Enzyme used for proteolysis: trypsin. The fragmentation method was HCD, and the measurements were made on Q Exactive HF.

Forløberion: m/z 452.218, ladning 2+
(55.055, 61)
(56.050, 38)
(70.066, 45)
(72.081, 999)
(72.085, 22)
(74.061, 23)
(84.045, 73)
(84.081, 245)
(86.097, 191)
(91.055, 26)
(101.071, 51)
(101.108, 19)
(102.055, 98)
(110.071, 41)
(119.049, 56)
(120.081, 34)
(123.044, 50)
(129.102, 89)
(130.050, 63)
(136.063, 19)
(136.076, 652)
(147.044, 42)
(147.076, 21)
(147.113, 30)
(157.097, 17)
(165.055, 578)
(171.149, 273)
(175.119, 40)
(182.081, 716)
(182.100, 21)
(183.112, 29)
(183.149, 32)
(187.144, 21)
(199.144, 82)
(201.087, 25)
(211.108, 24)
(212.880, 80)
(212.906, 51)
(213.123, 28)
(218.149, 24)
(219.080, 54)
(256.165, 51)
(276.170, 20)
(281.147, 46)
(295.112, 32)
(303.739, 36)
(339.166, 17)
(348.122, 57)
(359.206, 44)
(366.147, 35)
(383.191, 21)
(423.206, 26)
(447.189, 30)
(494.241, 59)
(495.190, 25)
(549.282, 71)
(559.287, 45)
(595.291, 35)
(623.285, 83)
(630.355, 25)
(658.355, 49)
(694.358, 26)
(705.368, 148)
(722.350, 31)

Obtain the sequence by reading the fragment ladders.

The precursor ion at m/z 452.218 carries charge 2+, so its neutral mass is 902.421 Da.

Reading from the N-terminal end, the b series starts at a proton (1.007):
b2 276.170: +275.163 = possibly F + K
b3 423.206: +147.036 = M(+15.99)
b4 494.241: +71.035 = A
b5 623.285: +129.044 = E
b6 722.350: +99.065 = V
Whole peptide (MH+, less water) minus the last b ion: 163.07 = Y

These steps get as far as [gap 275.163]M[Oxidation]AEVY, leaving the gaps open.

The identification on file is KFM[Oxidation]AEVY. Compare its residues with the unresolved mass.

275.163: KF, 275.163 by calculation
Its calculated mass is 902.421 Da, and the precursor gives 902.421.

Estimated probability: 95%
Labelled peaks: imm V (72.081) | imm E-H2O (84.045) | imm K-NH3 (84.081) | a1 (101.108) | imm E (102.055) | imm F (120.081) | imm Y (136.076) | y1 (182.081) | int(AE) (201.087) | int(M[Oxidation]A) (219.080) | b2 (276.170) | y2 (281.147) | int(FM[Oxidation]) (295.112) | int(M[Oxidation]AE) (348.122) | b3-CH4SO (359.206) | int(FM[Oxidation]A) (366.147) | b3 (423.206) | int(M[Oxidation]AEV) (447.189) | b4 (494.241) | int(FM[Oxidation]AE) (495.190) | b5-CH4SO (559.287) | a5 (595.291) | b5 (623.285) | b6-CH4SO (658.355) | a6 (694.358) | b6 (722.350)